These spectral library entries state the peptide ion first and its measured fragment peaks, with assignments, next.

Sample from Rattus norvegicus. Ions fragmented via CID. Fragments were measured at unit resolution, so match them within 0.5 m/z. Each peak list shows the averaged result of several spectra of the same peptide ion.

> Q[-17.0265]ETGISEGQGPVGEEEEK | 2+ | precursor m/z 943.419
381.10	8	b(4)-H2O+
399.10	20	b(4)+
484.20	19	a(5)+
512.10	58	b(5)+
513.20	9	b(5)+ iso1
534.20	15	y(4)+
581.30	8	b(6)-H2O+
599.30	17	b(6)+
655.30	8	?
688.00	10	y(13)++
710.10	29	b(7)-H2O+
711.30	8	?
720.30	100	y(6)+
721.30	21	y(6)+ iso1
728.20	11	b(7)+
772.90	20	y(15)++
773.40	17	?
785.20	10	b(8)+
813.50	6	?
814.60	7	?
823.60	42	y(16)++
824.50	7	?
871.60	24	?
890.70	9	?
891.80	8	?
892.70	31	?
894.60	7	?
895.30	11	b(9)-H2O+
896.10	6	?
907.30	19	?
909.60	19	?
910.00	8	?
912.60	8	?
913.20	34	b(9)+
914.30	12	b(9)+ iso1
916.40	31	y(8)+
917.40	13	y(8)+ iso1
919.70	10	?
921.00	8	?
922.70	24	?
924.50	18	?
925.30	61	?
926.20	28	?
927.40	8	?
970.40	16	b(10)+
971.40	7	b(10)+ iso1
973.40	90	y(9)+
974.40	33	y(9)+ iso1
1101.60	9	y(10)+
1148.40	13	b(12)-H2O+
1149.40	9	?
1158.40	84	y(11)+
1159.50	33	y(11)+ iso1
1160.40	8	?
1166.40	52	b(12)+
1167.40	20	b(12)+ iso1
1287.50	27	y(12)+
1288.50	13	y(12)+ iso1
1352.40	11	b(14)+
1356.60	8	y(13)-H2O+
1374.50	96	y(13)+
1375.50	50	y(13)+ iso1
1481.30	9	?
1739.50	8	b(17)+
Estimated probability: 99%